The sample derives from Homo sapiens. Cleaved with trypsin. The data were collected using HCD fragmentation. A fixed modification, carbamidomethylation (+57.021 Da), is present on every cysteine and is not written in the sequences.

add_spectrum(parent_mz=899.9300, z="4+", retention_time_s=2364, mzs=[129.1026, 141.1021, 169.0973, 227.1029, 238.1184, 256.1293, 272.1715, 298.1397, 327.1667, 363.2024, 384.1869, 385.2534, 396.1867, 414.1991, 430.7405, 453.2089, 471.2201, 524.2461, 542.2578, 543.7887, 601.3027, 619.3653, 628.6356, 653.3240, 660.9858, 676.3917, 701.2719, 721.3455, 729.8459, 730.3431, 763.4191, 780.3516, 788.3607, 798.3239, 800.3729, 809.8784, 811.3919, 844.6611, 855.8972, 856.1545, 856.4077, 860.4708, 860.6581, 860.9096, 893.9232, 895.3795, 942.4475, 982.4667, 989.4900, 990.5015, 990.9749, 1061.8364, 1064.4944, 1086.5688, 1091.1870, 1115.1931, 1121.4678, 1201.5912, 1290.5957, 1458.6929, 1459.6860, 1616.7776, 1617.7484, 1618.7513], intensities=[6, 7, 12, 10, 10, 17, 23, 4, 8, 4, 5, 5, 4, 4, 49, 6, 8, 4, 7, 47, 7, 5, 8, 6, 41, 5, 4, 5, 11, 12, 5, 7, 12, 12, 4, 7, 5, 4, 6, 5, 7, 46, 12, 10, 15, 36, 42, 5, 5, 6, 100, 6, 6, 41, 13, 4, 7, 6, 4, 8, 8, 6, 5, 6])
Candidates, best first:
1. ASPASGASSIKPEASQM[Oxidation]PPPAGGTSDDPEPSGPHLPR | very high
Bond coverage: 18 of 36
Precursor neutral mass: 3595.691 Da
Order not fixed by the main ion series: A1-P3, S8-Q16, P20-A21, G22-D26, P28-E29, P33-H34, P36-R37
Peak assignments: {"y20^2+": 990.9749, "y8^2+": 430.7405, "y10^2+": 543.7887, "y8": 860.4708, "y19^2+": 942.4475, "y20^3+": 660.9858, "y10": 1086.5688, "y2": 272.1715, "b3": 256.1293, "y18^2+": 893.9232, "int(PA)": 169.0973, "int(PE)": 227.1029, "b3-H2O": 238.1184, "y19^3+": 628.6356, "b4": 327.1667, "b6": 471.2201, "int(PA-CO)": 141.1021, "y16^2+": 809.8784, "b7": 542.2578, "y11^2+": 601.3027, "y11": 1201.5912, "y16": 1618.7513, "y32^3+": 1061.8364, "b6-H2O": 453.2089, "y21^2+": 1064.4944, "int(PASGA)": 384.1869, "y6": 676.3917, "y5": 619.3653, "b10-H2O": 811.3919, "y3": 385.2534, "y20-NH3^2+": 982.4667, "y7": 763.4191, "b5-H2O": 396.1867, "int(PEA)": 298.1397, "int(PPPA)": 363.2024, "b7-H2O": 524.2461, "b5": 414.1991, "b17-NH3^2+": 800.3729}